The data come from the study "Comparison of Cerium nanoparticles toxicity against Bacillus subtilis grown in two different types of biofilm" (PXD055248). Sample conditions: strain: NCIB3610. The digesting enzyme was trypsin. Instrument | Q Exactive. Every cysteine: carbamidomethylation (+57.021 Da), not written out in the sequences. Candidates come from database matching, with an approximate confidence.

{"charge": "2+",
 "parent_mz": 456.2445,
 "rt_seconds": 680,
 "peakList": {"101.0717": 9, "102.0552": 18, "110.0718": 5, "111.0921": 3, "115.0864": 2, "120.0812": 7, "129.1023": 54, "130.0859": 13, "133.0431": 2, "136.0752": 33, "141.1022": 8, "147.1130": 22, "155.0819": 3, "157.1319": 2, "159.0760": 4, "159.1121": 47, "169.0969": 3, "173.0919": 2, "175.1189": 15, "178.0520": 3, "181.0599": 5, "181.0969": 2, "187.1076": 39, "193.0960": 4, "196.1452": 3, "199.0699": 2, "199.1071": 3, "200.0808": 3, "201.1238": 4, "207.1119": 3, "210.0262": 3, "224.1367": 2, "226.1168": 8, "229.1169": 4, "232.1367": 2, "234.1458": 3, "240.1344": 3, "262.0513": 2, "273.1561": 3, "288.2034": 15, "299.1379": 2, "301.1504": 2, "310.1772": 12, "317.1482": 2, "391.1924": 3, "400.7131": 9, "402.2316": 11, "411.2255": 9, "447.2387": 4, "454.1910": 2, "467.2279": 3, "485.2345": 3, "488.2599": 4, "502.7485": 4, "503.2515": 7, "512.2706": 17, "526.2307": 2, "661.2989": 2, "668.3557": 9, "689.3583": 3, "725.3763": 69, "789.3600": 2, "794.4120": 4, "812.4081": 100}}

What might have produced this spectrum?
{"VSGGVTTYK": "99%"}

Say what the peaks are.
m/z 129.1023: y1-H2O
m/z 130.0859: y1-NH3
m/z 136.0752: imm Y
m/z 147.1130: y1
m/z 159.1121: a2
m/z 169.0969: b2-H2O
m/z 187.1076: b2
m/z 201.1238: internal-VT
m/z 226.1168: b3-H2O
m/z 273.1561: a4
m/z 301.1504: b4
m/z 310.1772: y2
m/z 411.2255: y3
m/z 447.2387: p-H2O++
m/z 512.2706: y4
m/z 668.3557: y6
m/z 725.3763: y7
m/z 794.4120: y8-H2O
m/z 812.4081: y8

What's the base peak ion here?
The ion y8 gives the peak at m/z 812.4081; it corresponds to the last 8 residues (SGGVTTYK), charge 1+.

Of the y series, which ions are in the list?
y1, y2, y3, y4, y6, y7 and y8.

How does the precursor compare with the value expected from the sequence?
Taking 456.2453 as the calculated m/z, the error equals -1.7 ppm.

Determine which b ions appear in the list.
b2 and b4.